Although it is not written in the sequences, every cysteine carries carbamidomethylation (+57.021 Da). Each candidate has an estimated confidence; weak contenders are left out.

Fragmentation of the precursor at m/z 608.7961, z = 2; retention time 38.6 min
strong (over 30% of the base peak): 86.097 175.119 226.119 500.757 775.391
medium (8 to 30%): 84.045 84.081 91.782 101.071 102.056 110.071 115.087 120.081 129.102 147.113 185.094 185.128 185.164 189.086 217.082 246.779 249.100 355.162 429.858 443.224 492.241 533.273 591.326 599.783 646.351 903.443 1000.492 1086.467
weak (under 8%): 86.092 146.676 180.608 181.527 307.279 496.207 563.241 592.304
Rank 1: DTPQELEQTR (99%)
PTMs: none | Molecular formula: C49H81N15O21 | Calculated mass: 1215.5731 Da | Precursor error: +3.7 ppm | Explained intensity: 64% | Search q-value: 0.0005 | Protein's organism: Mus musculus | Measured neutral mass: 1215.578 Da
Ion assignments:
- imm. E-H2O, 84.045
- imm. L/I, 86.097
- imm. Q, 101.071
- imm. E, 102.056
- y1, 175.119
- a2, 189.086
- b2, 217.082
- PQ internal, 226.119
- PQE internal, 355.162
- y7-H2O(2+), 443.224
- y8-NH3(2+), 492.241
- y8(2+), 500.757
- y4, 533.273
- prec-H2O(2+), 599.783
- y5, 646.351
- y6, 775.391
- y7, 903.443
- y8, 1000.492

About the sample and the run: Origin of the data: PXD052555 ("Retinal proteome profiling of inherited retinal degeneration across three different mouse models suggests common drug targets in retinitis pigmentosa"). The sample derives from Mus musculus. Recorded for this sample: material: retina; genotype: wild type; health: healthy; time: postnatal day 38; setting: dark rearing to postnatal day 28, then cyclic light rearing for 9 days; sex: male. Protein digestion was performed with trypsin. Run on Q Exactive, fragmented with HCD.